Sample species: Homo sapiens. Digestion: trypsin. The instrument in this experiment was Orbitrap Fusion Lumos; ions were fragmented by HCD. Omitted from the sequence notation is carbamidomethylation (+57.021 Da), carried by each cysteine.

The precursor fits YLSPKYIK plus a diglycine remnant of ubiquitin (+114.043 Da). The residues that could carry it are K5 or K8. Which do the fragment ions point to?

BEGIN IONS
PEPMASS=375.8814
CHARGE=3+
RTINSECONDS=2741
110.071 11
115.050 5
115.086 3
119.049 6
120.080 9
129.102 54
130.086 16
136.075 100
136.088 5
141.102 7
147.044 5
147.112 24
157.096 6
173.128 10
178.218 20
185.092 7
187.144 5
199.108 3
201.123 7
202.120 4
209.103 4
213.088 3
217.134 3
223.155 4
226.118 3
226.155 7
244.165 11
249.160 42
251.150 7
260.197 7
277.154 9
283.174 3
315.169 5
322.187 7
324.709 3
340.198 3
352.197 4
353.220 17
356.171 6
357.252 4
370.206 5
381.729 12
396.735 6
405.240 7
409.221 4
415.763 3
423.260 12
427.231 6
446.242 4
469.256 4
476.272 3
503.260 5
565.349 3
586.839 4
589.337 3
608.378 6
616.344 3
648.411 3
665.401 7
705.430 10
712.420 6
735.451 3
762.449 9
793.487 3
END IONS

Position of the modification: K5. Written out: YLSPK[+114.0429]YIK. Take y1 at 147.112, y2 at 260.197 and y3 at 423.260: this evidence fits K5 and not K8.

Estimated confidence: 99%
Assigned peaks: [(147.11, "y1"), (260.20, "y2"), (423.26, "y3"), (665.40, "y4"), (762.45, "y5"), (381.73, "y5++"), (277.15, "b2"), (352.20, "b5++"), (129.10, "y1-H2O"), (130.09, "y1-NH3"), (249.16, "a2"), (370.21, "precursor-NH3+++"), (157.10, "internal-SP-CO"), (173.13, "internal-LS-CO"), (185.09, "internal-SP"), (201.12, "internal-LS"), (340.20, "internal-PK[+114.0429]"), (409.22, "internal-SPK[+114.0429]-H2O"), (427.23, "internal-SPK[+114.0429]"), (503.26, "internal-PK[+114.0429]Y"), (616.34, "internal-PK[+114.0429]YI"), (136.08, "immonium Y")]